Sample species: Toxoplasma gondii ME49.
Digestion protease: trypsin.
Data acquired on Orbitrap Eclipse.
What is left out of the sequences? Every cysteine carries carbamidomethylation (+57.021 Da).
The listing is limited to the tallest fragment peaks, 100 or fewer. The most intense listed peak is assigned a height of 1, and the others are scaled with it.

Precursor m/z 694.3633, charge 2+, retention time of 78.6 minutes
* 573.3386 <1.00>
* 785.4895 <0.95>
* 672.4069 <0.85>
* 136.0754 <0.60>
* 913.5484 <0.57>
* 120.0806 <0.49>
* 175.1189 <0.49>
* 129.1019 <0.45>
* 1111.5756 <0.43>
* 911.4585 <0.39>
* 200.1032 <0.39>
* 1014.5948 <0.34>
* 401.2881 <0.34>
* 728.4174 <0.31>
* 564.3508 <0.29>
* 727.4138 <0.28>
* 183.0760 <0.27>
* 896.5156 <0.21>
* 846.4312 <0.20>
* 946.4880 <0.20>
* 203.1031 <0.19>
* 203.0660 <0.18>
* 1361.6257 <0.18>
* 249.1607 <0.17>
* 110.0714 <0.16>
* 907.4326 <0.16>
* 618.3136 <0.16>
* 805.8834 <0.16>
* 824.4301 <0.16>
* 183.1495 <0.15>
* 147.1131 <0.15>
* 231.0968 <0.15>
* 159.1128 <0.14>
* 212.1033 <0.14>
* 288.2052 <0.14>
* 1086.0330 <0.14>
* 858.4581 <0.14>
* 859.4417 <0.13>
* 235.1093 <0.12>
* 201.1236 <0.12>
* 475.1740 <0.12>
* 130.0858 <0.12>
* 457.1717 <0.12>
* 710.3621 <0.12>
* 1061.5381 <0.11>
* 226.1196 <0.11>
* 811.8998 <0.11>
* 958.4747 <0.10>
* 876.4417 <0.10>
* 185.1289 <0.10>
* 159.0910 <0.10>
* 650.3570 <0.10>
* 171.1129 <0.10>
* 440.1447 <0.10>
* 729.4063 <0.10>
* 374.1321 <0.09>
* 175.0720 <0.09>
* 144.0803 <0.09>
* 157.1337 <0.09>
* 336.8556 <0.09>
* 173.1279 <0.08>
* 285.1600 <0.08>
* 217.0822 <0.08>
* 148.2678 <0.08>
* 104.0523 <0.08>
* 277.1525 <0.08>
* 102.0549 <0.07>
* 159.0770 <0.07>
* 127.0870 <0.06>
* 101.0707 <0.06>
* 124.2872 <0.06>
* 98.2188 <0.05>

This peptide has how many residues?
Residues: 13.

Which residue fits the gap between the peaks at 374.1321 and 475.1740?
Gap 101.0419: threonine (T), residue mass 101.0477.

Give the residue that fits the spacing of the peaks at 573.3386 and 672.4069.
Gap of 99.0683 observed, consistent with residue mass 99.0684 for valine (V).

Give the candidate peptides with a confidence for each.
DSGNTQLVGDLLR (0.99)

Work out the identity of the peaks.
* 175.1189 = y1
* 288.2052 = y2
* 401.2881 = y3
* 573.3386 = y5
* 672.4069 = y6
* 785.4895 = y7
* 913.5484 = y8
* 1014.5948 = y9
* 203.0660 = b2
* 374.1321 = b4
* 475.1740 = b5
* 896.5156 = y8-NH3
* 457.1717 = b5-H2O
* 175.0720 = a2
* 101.0707 = immonium Q

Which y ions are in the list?
y1, y2, y3, y5, y6, y7, y8 and y9.

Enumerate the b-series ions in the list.
b2, b4 and b5.